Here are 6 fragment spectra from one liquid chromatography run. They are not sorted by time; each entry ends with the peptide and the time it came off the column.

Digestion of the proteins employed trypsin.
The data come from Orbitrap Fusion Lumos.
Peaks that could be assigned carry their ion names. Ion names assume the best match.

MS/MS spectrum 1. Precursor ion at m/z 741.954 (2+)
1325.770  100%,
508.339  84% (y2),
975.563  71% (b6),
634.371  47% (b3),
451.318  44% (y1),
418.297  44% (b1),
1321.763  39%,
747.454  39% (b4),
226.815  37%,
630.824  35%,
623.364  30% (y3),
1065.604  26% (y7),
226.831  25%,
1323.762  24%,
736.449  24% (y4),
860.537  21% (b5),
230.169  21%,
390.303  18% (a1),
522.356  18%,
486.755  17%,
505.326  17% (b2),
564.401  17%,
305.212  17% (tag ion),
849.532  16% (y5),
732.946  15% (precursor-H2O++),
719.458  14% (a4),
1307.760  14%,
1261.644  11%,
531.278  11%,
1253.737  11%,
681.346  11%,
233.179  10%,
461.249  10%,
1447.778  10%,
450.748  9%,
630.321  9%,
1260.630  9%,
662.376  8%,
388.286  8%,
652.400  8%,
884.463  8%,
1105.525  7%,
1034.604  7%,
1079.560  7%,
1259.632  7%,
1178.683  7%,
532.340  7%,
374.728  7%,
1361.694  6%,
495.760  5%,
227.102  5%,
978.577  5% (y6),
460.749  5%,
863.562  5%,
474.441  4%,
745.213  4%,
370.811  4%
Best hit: [+304.2071]-LSEILN[+0.9840]GK[+304.2071] [secure, 99%]
Elution time: 78.4 minutes

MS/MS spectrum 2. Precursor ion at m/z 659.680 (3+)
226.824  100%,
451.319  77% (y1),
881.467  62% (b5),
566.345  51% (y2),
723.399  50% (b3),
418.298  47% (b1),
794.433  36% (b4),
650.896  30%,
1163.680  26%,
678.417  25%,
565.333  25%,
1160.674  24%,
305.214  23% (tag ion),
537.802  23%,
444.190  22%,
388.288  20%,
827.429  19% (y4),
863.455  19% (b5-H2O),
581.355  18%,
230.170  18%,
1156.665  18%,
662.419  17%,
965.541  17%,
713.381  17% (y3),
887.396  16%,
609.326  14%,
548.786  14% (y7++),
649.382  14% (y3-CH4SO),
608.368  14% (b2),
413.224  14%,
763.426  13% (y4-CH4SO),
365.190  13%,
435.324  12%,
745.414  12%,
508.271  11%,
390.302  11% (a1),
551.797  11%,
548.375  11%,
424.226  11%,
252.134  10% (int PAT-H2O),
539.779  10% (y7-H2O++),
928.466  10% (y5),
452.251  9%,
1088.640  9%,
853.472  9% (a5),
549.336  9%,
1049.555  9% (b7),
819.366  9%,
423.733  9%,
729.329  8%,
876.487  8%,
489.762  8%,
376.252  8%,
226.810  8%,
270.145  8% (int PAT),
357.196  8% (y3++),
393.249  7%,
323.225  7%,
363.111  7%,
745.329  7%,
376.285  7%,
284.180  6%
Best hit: [+304.2071]-IW[+3.9949]DASPATNM[+15.9949]DK[+304.2071] [probable, 90%]
Elution time: 61.3 minutes

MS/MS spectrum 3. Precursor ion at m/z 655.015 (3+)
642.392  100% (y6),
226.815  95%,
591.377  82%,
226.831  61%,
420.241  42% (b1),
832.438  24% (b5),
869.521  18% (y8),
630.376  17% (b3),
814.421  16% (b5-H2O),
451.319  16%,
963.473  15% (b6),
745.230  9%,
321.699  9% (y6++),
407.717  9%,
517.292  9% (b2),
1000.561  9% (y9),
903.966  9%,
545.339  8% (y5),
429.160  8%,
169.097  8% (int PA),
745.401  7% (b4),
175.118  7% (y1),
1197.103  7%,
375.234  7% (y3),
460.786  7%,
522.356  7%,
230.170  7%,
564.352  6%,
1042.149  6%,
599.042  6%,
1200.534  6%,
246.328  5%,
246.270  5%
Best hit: [+304.2071]-DPLN[+0.9840]SMMNIPAVLSR [secure, 99%]
Elution time: 85.5 minutes

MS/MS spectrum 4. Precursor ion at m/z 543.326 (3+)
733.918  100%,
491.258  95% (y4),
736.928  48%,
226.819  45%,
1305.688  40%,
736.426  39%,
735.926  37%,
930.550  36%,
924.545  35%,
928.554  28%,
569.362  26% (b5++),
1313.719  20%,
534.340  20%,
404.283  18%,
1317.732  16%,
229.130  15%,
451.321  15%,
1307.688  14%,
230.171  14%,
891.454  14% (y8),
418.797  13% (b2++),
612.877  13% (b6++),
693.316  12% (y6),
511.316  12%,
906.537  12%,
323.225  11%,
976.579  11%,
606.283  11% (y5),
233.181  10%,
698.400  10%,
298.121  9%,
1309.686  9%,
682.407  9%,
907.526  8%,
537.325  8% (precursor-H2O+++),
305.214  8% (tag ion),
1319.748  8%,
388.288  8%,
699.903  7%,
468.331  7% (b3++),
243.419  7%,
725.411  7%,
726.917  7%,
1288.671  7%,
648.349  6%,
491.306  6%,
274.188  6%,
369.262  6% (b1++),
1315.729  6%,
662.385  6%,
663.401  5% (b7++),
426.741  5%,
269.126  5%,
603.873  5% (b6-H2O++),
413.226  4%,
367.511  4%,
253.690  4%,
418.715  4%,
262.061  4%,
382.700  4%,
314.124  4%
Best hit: [+304.2071]-K[+304.2071]VVSN[+0.9840]STQR [secure, 99%]
Elution time: 34.3 minutes

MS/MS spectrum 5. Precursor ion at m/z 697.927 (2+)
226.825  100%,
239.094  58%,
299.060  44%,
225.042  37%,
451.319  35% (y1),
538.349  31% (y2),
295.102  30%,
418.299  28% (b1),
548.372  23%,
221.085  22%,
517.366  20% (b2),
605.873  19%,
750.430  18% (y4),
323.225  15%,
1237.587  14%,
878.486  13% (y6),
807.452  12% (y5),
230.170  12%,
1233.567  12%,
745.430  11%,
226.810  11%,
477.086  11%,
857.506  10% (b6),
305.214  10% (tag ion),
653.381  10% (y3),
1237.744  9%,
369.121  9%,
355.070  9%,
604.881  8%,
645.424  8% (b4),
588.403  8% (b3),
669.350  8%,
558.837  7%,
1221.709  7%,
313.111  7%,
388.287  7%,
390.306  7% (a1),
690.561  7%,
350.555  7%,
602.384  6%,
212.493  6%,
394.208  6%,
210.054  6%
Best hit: [+304.2071]-LVAGPN[+0.9840]SK[+304.2071] [secure, 99%]
Elution time: 53.3 minutes

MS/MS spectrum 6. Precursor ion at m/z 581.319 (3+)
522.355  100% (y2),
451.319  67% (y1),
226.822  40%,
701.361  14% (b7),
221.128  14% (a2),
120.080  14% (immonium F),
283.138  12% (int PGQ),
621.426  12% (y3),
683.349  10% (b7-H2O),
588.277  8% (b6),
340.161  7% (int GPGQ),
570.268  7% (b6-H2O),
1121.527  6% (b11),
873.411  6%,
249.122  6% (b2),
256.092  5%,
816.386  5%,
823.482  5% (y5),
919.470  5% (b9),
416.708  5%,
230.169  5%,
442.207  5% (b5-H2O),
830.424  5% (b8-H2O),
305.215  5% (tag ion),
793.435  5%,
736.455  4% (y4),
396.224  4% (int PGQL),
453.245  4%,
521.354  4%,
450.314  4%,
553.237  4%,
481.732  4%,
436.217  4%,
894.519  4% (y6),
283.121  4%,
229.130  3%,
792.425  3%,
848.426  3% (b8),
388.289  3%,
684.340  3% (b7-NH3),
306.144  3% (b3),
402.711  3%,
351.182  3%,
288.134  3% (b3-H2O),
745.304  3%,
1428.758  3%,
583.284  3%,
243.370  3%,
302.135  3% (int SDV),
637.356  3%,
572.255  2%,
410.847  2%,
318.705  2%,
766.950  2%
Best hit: TFGPGQLFASDVAK[+304.2071] [secure, 99%]
Elution time: 76.8 minutes